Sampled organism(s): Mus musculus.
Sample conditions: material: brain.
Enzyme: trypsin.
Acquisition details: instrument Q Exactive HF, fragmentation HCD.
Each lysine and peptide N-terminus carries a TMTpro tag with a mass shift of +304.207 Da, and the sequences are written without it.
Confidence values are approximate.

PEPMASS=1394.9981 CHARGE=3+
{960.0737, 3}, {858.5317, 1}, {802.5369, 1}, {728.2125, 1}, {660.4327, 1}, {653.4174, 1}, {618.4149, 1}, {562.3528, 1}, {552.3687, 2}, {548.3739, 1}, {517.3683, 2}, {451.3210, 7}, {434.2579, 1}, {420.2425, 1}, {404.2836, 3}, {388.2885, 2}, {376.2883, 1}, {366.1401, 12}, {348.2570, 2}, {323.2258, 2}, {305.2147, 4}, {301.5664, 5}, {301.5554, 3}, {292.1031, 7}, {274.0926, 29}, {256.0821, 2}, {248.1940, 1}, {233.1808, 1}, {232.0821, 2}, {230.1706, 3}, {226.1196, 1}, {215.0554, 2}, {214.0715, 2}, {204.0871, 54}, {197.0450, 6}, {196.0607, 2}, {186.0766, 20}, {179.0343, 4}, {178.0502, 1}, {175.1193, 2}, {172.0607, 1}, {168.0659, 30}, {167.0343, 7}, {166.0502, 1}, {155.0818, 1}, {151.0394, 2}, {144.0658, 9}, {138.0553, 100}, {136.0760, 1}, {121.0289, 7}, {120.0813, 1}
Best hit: VLTLANFTTK with an N-glycan of about 2467 Da, composition not settled
Chance of being right: 90%
Neutral mass: 4181.972 Da
Ion assignments:
138.06 → HexNAc fragment oxonium
204.09 → HexNAc oxonium
168.07 → HexNAc-2H2O oxonium
186.08 → HexNAc-H2O oxonium
366.14 → HexHexNAc oxonium
144.07 → HexNAc fragment oxonium
451.32 → y1
305.21 → intact tag
404.28 → b1
960.07 → Y1++
517.37 → b2
552.37 → y2
618.41 → b3
858.53 → Y0++
120.08 → imm(F)
802.54 → b5
653.42 → y3
376.29 → a1